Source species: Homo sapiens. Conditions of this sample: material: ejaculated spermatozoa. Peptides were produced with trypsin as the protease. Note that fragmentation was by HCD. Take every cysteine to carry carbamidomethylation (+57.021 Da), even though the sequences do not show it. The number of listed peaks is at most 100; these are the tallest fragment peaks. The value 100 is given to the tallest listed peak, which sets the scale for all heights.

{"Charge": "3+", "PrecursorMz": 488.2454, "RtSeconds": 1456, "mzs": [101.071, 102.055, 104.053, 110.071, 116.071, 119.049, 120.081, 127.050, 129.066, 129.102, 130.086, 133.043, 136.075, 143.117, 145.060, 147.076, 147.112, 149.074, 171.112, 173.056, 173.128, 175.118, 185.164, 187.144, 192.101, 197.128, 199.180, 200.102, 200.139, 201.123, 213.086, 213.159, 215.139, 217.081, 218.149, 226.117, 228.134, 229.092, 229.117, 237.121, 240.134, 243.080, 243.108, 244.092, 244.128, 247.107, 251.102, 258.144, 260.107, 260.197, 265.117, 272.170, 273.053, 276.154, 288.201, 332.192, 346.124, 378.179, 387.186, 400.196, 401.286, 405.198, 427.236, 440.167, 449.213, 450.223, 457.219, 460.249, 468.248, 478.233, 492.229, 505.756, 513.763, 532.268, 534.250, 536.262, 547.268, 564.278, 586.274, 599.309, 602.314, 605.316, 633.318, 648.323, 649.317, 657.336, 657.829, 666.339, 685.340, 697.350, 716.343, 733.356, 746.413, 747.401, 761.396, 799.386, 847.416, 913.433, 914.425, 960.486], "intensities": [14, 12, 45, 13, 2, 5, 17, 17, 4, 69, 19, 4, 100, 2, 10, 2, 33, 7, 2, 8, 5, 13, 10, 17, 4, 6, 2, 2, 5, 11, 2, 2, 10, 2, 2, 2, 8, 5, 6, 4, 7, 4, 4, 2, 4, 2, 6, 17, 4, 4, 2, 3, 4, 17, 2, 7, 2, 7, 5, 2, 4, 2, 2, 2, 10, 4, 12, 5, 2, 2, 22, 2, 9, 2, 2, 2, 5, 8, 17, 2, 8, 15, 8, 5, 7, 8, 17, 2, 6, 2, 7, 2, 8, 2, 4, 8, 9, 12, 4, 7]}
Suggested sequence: MQDKLNQLSEEK
P(correct): 0.99
Elemental formula: C60H103N17O23S; Monoisotopic mass: 1461.7133 Da; Precursor error: +0.7 ppm; Share of listed intensity explained: 39%; Protein: Coiled-coil domain-containing protein 40 (CCDC40, Q4G0X9); Position in protein: 882-893; Species: Homo sapiens; Residues the ladder does not order: D3-K4, N6-Q7
Peaks accounted for: 129.102 y_1-H2O, 104.053 Imm-M, 147.112 y_1, 492.229 y_4, 130.086 y_1-NH3, 258.144 y_2-H2O, 276.154 y_2, 657.829 y_11-NH3 2+, 605.316 y_5, 101.071 Imm-Q, 102.055 Imm-E, 847.416 y_7, 602.314 y_10 2+, 657.336 y_11-H2O 2+, 716.343 y_6-NH3, 960.486 y_8, 387.186 y_3-H2O, 260.107 b_2, 243.080 b_2-NH3, 243.108 b_4-H2O 2+, 405.198 y_3, 666.339 y_11 2+, 346.124 int(SEE)